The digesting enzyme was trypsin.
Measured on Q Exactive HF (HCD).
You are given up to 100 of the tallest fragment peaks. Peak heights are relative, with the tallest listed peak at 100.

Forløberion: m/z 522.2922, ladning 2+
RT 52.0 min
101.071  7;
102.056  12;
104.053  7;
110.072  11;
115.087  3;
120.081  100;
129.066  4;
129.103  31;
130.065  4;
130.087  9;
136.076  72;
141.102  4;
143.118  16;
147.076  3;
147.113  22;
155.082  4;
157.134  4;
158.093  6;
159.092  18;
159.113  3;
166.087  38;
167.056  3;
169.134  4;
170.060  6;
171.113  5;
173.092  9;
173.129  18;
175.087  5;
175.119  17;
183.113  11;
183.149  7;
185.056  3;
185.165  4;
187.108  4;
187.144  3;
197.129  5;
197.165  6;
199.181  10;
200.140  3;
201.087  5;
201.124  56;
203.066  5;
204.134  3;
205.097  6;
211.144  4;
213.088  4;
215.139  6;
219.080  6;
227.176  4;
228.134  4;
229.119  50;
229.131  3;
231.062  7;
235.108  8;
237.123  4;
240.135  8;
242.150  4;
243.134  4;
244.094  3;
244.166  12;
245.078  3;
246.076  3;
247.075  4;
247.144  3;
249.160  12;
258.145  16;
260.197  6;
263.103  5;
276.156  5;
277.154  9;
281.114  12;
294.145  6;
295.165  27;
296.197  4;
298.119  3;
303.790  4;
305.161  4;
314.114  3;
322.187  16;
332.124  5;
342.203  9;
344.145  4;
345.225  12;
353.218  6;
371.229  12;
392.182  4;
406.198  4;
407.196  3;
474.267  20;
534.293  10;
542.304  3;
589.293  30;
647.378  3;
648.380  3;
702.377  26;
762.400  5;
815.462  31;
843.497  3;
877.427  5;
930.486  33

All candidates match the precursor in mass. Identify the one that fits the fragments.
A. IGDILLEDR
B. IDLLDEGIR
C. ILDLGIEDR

B, sequence IDLLDEGIR.

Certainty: almost certain
Explained peaks: 175.12 (y1), 345.23 (y3), 474.27 (y4), 589.29 (y5), 702.38 (y6), 815.46 (y7), 930.49 (y8), 229.12 (b2), 342.20 (b3), 158.09 (y1-NH3), 201.12 (a2), 102.06 (immonium E)